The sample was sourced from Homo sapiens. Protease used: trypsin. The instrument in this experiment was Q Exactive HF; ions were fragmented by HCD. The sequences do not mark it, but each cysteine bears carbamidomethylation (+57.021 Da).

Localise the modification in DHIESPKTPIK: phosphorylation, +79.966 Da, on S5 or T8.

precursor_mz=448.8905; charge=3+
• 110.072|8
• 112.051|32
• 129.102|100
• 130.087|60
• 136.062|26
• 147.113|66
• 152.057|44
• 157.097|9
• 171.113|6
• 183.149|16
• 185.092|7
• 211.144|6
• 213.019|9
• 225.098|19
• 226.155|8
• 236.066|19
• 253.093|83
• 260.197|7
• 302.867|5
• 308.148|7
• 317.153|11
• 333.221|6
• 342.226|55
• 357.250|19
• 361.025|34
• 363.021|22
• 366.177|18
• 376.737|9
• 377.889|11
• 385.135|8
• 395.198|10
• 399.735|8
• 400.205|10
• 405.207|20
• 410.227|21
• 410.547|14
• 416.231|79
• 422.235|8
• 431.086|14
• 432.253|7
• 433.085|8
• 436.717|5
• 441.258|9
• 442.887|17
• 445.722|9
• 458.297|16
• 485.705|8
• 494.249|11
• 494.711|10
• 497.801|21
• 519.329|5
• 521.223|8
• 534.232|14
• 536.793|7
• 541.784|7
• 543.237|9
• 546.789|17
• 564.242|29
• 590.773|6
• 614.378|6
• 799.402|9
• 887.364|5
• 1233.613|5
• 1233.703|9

Localized to S5: DHIES[Phospho]PKTPIK. S5 fits y6++ at 342.226, y4 at 458.297 and b7 at 887.364; the alternative, T8, fails to.

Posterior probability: 0.99
Explained peaks: 110.07: imm(H), 129.10: y1-H2O, 130.09: y1-NH3, 147.11: y1, 183.15: int. PI-CO, 211.14: int. PI, 225.10: a2, 226.16: int. PK, 253.09: b2, 260.20: y2, 333.22: y6-H2O++, 342.23: y6++, 357.25: y3, 366.18: b3, 376.74: y7-H3PO4++, 395.20: b7-H3PO4++, 410.55: y10+++, 416.23: parent-H3PO4+++, 441.26: y8-H3PO4++, 442.89: parent-H2O+++, 445.72: b8-H3PO4++, 458.30: y4, 485.71: b8-H2O++, 494.25: b9-H3PO4++, 494.71: b8++, 497.80: y9-H3PO4++, 534.23: b9-H2O++, 543.24: b9++, 546.79: y9++, 564.24: b5-H3PO4, 590.77: b10-H2O++, 887.36: b7